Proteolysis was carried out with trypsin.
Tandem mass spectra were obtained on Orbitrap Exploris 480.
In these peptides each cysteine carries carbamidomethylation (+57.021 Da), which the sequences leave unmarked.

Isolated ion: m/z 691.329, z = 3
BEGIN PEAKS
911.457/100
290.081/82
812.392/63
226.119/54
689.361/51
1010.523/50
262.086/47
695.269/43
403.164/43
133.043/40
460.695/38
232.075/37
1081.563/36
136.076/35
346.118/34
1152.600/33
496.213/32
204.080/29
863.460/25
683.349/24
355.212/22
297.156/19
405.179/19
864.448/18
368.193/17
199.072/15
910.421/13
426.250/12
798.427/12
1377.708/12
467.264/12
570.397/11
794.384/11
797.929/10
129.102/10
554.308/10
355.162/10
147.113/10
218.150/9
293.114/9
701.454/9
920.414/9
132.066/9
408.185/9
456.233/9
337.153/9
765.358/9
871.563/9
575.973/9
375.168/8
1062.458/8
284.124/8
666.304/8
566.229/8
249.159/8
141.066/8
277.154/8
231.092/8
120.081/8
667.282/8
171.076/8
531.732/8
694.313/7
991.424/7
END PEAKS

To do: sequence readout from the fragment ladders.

The precursor's neutral mass is 2070.965 Da, given m/z 691.329 and charge 3+.

y ladder, starting at 19.018 for water plus a proton, read from the C-terminus:
y1 147.113: +128.095 = K
y2 218.150: +71.037 = A
y3 355.212: +137.062 = H
y4 426.250: +71.038 = A
y5 554.308: +128.058 = Q
y6 683.349: +129.041 = E
y7 812.392: +129.043 = E
y8 911.457: +99.065 = V
y9 1010.523: +99.066 = V
y10 1081.563: +71.040 = A
y11 1152.600: +71.037 = A
y13 1377.708: +225.108 = possibly P + Q (order not shown)
What is left from the last y ion to MH+: 694.26 = residues not identified by this step

b ions in order from the N-terminus, measured from a proton (1.007):
b2 290.081: +289.074 = possibly C(+57.02) + E (order not shown)
b3 403.164: +113.083 = L/I
b4 566.229: +163.065 = Y
b5 695.269: +129.040 = E
b(n) 991.424: +296.155 = residues not identified by this step
b(n) 1062.458: +71.034 = A

These singly charged ions give only part of the sequence: {289.074}LYE{225.108}AAVVEEQAHAK. L is written for L/I.

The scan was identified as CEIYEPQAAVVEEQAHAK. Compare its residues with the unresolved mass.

C(+57.02)E accounts for the 289.074 gap (calc. 289.073).
PQ accounts for the 225.108 gap (calc. 225.111).
The peptide's calculated mass is 2070.968 Da.

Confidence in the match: near certain
Assigned peaks: y1-H2O at 129.102, a1 at 133.043, Y immonium at 136.076, y1 at 147.113, y2 at 218.150, PQ internal at 226.119, IY-CO internal at 249.159, a2 at 262.086, IY internal at 277.154, b2 at 290.081, YE internal at 293.114, PQA internal at 297.156, EPQ-H2O internal at 337.153, EPQ internal at 355.162, y3 at 355.212, PQAA internal at 368.193, a3 at 375.168, b3 at 403.164, y4 at 426.250, y8^2+ at 456.233, PQAAV internal at 467.264, y5 at 554.308, b4 at 566.229, y6 at 683.349, y13^2+ at 689.361, b5 at 695.269, y7-H2O at 794.384, y7 at 812.392, y8 at 911.457, b8 at 991.424, y9 at 1010.523, b9 at 1062.458, y10 at 1081.563, y11 at 1152.600, y13 at 1377.708